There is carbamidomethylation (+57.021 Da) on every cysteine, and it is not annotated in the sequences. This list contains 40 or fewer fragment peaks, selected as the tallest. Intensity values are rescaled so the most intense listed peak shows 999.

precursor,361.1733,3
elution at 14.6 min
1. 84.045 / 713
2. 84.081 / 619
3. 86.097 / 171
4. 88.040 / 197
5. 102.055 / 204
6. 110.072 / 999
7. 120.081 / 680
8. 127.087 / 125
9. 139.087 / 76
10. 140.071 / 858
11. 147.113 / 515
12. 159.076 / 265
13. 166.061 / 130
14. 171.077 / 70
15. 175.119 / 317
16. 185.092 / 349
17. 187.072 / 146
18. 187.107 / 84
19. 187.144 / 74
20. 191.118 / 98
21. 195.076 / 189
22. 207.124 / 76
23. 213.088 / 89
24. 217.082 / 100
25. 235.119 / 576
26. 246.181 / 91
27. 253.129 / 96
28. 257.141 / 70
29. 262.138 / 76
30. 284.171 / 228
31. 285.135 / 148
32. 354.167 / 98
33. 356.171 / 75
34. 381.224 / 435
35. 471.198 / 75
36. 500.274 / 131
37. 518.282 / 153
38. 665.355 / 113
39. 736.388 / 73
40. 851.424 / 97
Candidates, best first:
1. ETDAFHPHK: firm
Monoisotopic mass: 1080.4989 Da
Precursor error: -0.7 ppm
Backbone bonds with an ion: 7 of 8
Measured neutral mass: 1080.498 Da
Explained peaks: [(84.045, "Imm-E-H2O"), (84.081, "Imm-K-NH3"), (88.040, "Imm-D"), (102.055, "a1"), (110.072, "Imm-H"), (120.081, "Imm-F"), (147.113, "y1"), (191.118, "y3(2+)"), (213.088, "b2-H2O"), (284.171, "y2"), (356.171, "int(AFH)"), (381.224, "y3"), (471.198, "int(DAFH)"), (500.274, "y4-H2O"), (518.282, "y4"), (665.355, "y5"), (736.388, "y6"), (851.424, "y7")]

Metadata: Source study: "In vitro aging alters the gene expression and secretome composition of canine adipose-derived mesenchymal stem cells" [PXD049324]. The sample was obtained from Canis lupus familiaris. Recorded for this sample: strain: adipose-derived mesenchymal stem cells; material: secretome (conditioned culture medium); health: healthy donor; medium: serum-free DMEM low glucose, 48 h; extract: TCA/deoxycholate protein precipitation, trypsin digest. Proteins were subjected to digestion with trypsin. MS used: Q Exactive Plus.